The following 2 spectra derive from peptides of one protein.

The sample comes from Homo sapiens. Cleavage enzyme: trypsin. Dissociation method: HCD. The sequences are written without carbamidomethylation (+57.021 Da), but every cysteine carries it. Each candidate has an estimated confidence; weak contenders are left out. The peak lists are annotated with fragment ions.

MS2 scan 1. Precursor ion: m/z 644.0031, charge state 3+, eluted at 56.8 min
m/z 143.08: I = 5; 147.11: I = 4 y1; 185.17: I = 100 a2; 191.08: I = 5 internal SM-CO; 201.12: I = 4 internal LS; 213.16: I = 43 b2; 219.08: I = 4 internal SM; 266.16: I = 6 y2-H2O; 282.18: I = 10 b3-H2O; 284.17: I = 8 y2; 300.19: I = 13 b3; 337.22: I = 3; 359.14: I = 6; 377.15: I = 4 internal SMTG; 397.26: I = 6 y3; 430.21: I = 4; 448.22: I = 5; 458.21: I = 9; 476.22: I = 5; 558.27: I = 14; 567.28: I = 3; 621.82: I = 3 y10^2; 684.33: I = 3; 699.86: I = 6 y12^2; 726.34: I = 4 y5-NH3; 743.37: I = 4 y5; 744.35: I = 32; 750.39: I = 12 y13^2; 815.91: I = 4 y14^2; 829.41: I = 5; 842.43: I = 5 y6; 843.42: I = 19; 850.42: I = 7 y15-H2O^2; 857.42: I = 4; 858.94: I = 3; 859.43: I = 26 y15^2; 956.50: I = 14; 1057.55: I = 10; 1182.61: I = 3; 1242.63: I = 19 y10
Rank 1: VLSMTGVGQ[Deamidated]TLVWCLHK - secure

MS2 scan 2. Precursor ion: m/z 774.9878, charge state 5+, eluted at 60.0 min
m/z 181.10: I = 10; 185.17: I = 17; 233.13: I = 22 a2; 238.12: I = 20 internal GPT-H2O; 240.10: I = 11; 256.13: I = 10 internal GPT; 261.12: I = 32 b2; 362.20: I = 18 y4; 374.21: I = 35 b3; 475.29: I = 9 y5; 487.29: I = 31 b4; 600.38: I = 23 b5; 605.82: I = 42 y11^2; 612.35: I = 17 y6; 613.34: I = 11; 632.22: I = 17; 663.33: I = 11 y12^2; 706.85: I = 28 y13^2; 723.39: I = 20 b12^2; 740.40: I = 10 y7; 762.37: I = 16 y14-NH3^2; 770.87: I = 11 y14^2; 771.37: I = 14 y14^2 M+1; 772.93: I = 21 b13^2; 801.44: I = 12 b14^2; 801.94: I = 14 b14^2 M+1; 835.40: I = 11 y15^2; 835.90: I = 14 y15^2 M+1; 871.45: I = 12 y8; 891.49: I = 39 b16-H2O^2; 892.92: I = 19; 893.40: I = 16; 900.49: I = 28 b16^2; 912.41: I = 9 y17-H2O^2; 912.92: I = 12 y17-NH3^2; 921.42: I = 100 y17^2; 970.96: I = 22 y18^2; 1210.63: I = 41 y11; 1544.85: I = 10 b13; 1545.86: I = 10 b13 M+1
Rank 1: PYLLISTQIRMEVGPTMVGDEQSDPELMQHLGASK - secure

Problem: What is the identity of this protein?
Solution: GTP cyclohydrolase 1 feedback regulatory protein (GCHFR, P30047).

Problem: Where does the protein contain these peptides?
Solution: PYLLISTQIRMEVGPTMVGDEQSDPELMQHLGASK (2-36), VLSMTGVGQTLVWCLHK (67-83).

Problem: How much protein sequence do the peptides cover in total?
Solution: Coverage by residue: 52 of 84 (62%).